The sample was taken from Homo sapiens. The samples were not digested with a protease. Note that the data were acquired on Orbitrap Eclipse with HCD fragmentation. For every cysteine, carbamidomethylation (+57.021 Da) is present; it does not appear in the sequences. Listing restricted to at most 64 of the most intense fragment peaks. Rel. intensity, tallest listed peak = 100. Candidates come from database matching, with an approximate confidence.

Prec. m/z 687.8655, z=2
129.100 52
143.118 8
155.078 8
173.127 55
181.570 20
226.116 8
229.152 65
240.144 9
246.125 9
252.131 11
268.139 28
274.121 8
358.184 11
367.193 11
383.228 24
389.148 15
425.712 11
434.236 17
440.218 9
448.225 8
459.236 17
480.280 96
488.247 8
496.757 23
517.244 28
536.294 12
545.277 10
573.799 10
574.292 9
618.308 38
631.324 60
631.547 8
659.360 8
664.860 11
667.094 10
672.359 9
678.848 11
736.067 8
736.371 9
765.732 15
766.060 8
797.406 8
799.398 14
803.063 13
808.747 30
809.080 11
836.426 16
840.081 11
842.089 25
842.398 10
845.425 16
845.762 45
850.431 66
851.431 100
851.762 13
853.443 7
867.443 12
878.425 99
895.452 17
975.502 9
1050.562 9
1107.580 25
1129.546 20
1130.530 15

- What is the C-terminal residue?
  Leucine or isoleucine, i.e. L/I.

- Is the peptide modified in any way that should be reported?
  Yes. On the peptide: cyclisation to pyroglutamate on the N-terminus.

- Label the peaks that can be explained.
  878.425 [b8-NH3]; 480.280 [y5]; 229.152 [y2]; 618.308 [b6-NH3]; 268.139 [b2]; 1107.580 [y11]; 383.228 [y4]; 496.757 [b9(2+)]; 1129.546 [b11-NH3]; 895.452 [b8]; 358.184 [b7-NH3(2+)]; 678.848 [parent-H2O(2+)]; 252.131 [int. PPG]; 573.799 [b11(2+)]; 545.277 [b10(2+)]; 1050.562 [y10]; 240.144 [a2]; 448.225 [b8(2+)]; 797.406 [y8]; 488.247 [b9-NH3(2+)]

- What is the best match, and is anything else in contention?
  [Gln->pyro-Glu]-QRGPRGPYPPGPL (confidence 0.99)

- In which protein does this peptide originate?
  Submaxillary gland androgen-regulated protein 3A (SMR3A, Q99954), residues 23 to 35; the same sequence is also encoded elsewhere (other genes: 1).

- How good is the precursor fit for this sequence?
  The error is -2.9 ppm, given a calculated m/z of 687.8675.